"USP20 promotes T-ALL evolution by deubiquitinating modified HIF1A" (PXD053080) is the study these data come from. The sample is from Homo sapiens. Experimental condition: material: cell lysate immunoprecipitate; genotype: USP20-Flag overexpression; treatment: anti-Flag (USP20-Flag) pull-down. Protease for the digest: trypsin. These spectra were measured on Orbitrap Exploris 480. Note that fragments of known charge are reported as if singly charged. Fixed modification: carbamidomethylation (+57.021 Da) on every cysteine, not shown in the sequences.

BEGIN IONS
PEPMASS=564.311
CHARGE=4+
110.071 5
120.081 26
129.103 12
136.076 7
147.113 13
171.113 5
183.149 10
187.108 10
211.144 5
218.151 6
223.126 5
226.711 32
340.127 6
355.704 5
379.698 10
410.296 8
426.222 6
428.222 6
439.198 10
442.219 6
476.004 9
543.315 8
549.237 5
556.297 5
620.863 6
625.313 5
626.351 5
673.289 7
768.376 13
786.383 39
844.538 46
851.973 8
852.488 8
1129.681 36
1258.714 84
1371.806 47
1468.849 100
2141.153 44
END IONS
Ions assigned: 147.113 = y1, 218.151 = y2, 844.538 = y7, 1129.681 = y10, 1258.714 = y11, 1371.806 = y12, 1468.849 = y13, 851.973 = y15^2, 2141.153 = y19, 786.383 = b7, 442.219 = b8^2, 129.103 = y1-H2O, 620.863 = y11-H2O^2, 768.376 = b7-H2O, 171.113 = internal-GL, 183.149 = internal-PL-CO, 187.108 = internal-VS, 211.144 = internal-PL, 340.127 = internal-N(+0.98)SH, 110.071 = imm. H, 120.081 = imm. F
Rank 1: IN(+0.98)SHVSFPLEGLDLRPFLAK - highly likely
Mods: deamidation on N2; Theoretical neutral mass: 2253.2158 Da; Matched intensity: 79%; From protein: Ubiquitin carboxyl-terminal hydrolase 20 (USP20, Q9Y2K6); Position in protein: 599-618; Protein's organism: Homo sapiens; Order not shown by the fragments: N2-V5, S6-F7, G11-D13, L14-L18